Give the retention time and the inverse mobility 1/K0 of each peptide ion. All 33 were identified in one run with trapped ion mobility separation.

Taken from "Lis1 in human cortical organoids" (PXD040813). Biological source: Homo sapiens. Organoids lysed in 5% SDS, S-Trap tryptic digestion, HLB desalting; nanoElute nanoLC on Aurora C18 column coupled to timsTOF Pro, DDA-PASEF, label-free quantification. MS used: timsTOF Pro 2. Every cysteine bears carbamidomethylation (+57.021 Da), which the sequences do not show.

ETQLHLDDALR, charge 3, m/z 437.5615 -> 1/K0 0.742, RT 37.4 min
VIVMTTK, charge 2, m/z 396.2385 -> 1/K0 0.722, RT 15.8 min
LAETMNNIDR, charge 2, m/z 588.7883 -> 1/K0 0.858, RT 23.3 min
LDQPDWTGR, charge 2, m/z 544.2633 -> 1/K0 0.831, RT 30.2 min
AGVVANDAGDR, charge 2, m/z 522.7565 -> 1/K0 0.796, RT 8.2 min
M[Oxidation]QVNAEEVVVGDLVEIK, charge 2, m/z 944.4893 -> 1/K0 1.103, RT 69.8 min
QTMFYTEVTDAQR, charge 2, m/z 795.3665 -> 1/K0 1.002, RT 45.2 min
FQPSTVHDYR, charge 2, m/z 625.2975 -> 1/K0 0.911, RT 16.2 min
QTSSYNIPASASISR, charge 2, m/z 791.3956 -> 1/K0 0.995, RT 36.1 min
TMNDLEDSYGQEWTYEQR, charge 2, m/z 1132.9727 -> 1/K0 1.122, RT 54.0 min
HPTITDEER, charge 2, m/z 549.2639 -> 1/K0 0.844, RT 8.1 min
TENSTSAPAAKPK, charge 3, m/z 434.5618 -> 1/K0 0.742, RT 3.8 min
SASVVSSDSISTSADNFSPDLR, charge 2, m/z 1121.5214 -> 1/K0 1.163, RT 55.1 min
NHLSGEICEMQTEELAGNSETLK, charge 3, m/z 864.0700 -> 1/K0 0.993, RT 63.4 min
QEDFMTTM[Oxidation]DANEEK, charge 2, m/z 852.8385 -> 1/K0 0.993, RT 27.2 min
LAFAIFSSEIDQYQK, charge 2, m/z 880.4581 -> 1/K0 1.055, RT 73.0 min
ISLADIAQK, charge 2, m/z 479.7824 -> 1/K0 0.800, RT 42.9 min
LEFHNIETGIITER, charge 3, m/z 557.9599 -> 1/K0 0.773, RT 52.7 min
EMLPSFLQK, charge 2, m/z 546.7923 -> 1/K0 0.833, RT 54.9 min
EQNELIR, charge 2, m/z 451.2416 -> 1/K0 0.787, RT 13.7 min
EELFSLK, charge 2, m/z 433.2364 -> 1/K0 0.779, RT 29.6 min
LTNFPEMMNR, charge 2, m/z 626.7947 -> 1/K0 0.886, RT 44.8 min
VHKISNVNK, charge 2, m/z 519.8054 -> 1/K0 0.806, RT 0.1 min
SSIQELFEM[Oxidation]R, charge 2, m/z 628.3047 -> 1/K0 0.885, RT 52.6 min
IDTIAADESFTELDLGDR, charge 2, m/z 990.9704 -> 1/K0 1.112, RT 66.6 min
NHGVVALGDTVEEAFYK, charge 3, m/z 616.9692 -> 1/K0 0.888, RT 61.0 min
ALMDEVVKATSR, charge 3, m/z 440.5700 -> 1/K0 0.728, RT 43.5 min
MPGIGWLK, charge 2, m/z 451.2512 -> 1/K0 0.762, RT 55.8 min
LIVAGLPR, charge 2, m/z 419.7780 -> 1/K0 0.766, RT 41.5 min
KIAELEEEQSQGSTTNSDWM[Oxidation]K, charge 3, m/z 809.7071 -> 1/K0 0.890, RT 32.5 min
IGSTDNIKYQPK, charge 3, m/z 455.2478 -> 1/K0 0.782, RT 16.4 min
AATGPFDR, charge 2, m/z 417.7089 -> 1/K0 0.738, RT 13.7 min
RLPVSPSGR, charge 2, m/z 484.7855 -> 1/K0 0.804, RT 11.1 min